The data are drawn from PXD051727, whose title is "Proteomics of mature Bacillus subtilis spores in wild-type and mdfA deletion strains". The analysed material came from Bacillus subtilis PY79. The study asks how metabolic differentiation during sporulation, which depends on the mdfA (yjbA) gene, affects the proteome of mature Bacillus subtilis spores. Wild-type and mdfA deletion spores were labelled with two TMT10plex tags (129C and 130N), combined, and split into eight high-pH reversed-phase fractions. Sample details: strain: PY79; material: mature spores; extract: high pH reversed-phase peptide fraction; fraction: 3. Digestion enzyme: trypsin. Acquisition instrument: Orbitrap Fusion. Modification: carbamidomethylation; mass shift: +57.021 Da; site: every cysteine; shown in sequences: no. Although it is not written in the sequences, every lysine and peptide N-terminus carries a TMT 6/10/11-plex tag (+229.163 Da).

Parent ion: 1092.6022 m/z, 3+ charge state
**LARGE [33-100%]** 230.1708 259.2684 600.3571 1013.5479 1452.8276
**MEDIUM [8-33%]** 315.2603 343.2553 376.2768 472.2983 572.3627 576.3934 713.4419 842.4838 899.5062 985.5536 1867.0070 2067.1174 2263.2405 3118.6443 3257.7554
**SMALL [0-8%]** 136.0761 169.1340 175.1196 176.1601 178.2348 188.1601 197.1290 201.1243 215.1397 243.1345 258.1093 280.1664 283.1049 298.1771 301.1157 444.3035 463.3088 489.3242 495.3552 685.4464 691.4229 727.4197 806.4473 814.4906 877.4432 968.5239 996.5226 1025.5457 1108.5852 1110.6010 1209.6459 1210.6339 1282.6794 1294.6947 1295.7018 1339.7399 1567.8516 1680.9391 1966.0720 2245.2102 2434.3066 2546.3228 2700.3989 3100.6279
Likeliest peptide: IEQIEGNPVTVGEIDITLYRDDLSK
Confidence: very strong, 99%
Could also be: n/a
Elemental formula: C139[13C]8H241N33[15N]2O48
Protein: Bifunctional protein PyrR (pyrR, P39765)
Organism: Bacillus subtilis
Precursor neutral mass: 3274.785 Da
Ions assigned: intact tag (230.1708), b(7) (1013.5479), y(10) (1452.8276), b(3) (600.3571), b(2) (472.2983), b(5) (842.4838), y(18) (2263.2405), b(4) (713.4419), b(6) (899.5062), a(1) (315.2603), b(1) (343.2553), y(3) (576.3934), y(1) (376.2768), y(16) (2067.1174), a(7) (985.5536), y(14) (1867.0070), a(3) (572.3627), int PVT-18 (280.1664), int PV-28 (169.1340), a(4) (685.4464), y(4) (691.4229), y(2) (463.3088), y(5) (806.4473), y(9) (1339.7399), y(15) (1966.0720), int PVT (298.1771), b(8) (1110.6010), a(2) (444.3035), y(12) (1680.9391), int PV (197.1290), b(7)-17 (996.5226), y(16)-17^2+ (1025.5457), y(20) (2434.3066), int EQ (258.1093), b(22) (2700.3989), y(11) (1567.8516), a(5) (814.4906), int VT (201.1243), y(21)-17 (2546.3228), imm. Y (136.0761), y(7)-17 (1108.5852), int IE (243.1345), int EGN (301.1157), int IT (215.1397), int EGN-18 (283.1049)